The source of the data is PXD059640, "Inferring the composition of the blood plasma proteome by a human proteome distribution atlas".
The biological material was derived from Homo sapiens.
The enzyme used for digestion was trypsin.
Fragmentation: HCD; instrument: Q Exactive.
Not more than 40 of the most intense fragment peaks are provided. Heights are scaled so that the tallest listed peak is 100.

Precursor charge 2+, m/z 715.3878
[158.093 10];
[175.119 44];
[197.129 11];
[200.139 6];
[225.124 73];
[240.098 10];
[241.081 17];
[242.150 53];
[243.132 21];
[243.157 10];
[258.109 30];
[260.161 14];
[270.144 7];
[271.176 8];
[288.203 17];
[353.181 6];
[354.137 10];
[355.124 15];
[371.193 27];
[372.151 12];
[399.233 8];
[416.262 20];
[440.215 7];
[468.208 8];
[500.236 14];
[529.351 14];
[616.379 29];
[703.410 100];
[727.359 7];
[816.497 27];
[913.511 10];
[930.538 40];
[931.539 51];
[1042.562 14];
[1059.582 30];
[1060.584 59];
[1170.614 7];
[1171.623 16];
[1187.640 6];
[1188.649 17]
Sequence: (ac)-SIQENISSLQLR
How sure: 99%
Could also be: none found
Mods: acetylation on the N-terminus; Matched intensity: 72%; Backbone bonds with an ion: 10 of 11; Source protein: Pyruvate kinase PKLR (PKLR, P30613); Location: 2-13; Neutral mass: 1428.761 Da
Fragment annotation:
158.093	y1-NH3
175.119	y1
225.124	b2-H2O
240.098	int QE-H2O
242.150	int IQ
243.132	b2
258.109	int QE
271.176	y2-NH3
288.203	y2
353.181	b3-H2O
371.193	b3
372.151	int QEN
399.233	y3-NH3
416.262	y3
500.236	b4
529.351	y4
616.379	y5
703.410	y6
727.359	b6
816.497	y7
913.511	y8-NH3
930.538	y8
1042.562	y9-NH3
1059.582	y9
1170.614	y10-NH3
1187.640	y10